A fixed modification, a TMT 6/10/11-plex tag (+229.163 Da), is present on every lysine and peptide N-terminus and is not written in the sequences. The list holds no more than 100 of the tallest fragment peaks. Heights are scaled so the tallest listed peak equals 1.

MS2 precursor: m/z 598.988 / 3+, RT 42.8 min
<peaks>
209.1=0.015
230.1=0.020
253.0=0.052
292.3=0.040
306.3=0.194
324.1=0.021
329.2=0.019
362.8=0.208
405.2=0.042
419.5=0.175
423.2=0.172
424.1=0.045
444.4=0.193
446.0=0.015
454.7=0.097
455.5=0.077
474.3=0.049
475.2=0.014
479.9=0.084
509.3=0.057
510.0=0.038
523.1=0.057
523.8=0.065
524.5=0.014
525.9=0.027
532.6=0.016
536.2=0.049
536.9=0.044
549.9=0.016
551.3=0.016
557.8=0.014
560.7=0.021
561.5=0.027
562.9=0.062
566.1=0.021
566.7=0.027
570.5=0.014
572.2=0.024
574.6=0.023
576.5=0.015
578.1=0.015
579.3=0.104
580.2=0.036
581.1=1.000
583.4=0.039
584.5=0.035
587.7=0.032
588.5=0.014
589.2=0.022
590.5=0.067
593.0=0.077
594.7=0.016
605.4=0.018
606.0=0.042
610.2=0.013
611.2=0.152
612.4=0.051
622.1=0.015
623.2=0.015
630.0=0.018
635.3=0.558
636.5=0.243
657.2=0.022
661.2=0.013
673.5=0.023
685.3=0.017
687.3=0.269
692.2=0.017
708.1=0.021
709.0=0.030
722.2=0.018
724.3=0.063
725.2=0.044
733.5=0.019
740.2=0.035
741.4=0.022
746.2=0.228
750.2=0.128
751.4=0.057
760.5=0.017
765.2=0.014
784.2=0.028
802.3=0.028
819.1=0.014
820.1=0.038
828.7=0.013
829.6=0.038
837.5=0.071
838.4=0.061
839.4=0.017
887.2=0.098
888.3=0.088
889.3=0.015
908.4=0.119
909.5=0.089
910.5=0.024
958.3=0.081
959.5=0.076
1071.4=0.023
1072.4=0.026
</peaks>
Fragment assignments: 306.3 = b3^2, 362.8 = b4^2, 423.2 = y3, 424.1 = y3 iso1, 444.4 = y7^2, 454.7 = b6^2, 474.3 = b2, 475.2 = b2 iso1, 479.9 = y8^2, 536.2 = y9^2, 581.1 = b8^2, 611.2 = b3, 612.4 = b3 iso1, 635.3 = y5, 687.3 = b10^2, 724.3 = b4, 750.2 = y6, 751.4 = y6 iso1, 837.5 = b5, 887.2 = y7, 908.4 = b6, 909.5 = b6 iso1, 958.3 = y8, 1071.4 = y9
Peptide: MIHLLAHDPDFTR
Confidence in the match: high, 99%
Formula: C78[13C]4H128N21[15N]O21S
Calculated monoisotopic mass: 1793.9450 Da
Matched intensity: 57%
Backbone bonds with an ion: 8 of 12
Source protein: Sister chromatid cohesion protein PDS5 homolog A (PDS5A, Q29RF7)
Protein's organism: Homo sapiens
Observed mass: 1793.942 Da
Cleavage: one end was not made by the enzyme
Order not shown by the fragments: M1-I2, P9-D10, F11-R13

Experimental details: The sample comes from Homo sapiens. Sample conditions: material: nuclear lysate; extract: streptavidin enrichment of biotin-tagged chromatin proteins. Protease: trypsin. Acquisition details: instrument LTQ Orbitrap, fragmentation CID. The fragment scans are low resolution (about ±0.5 m/z).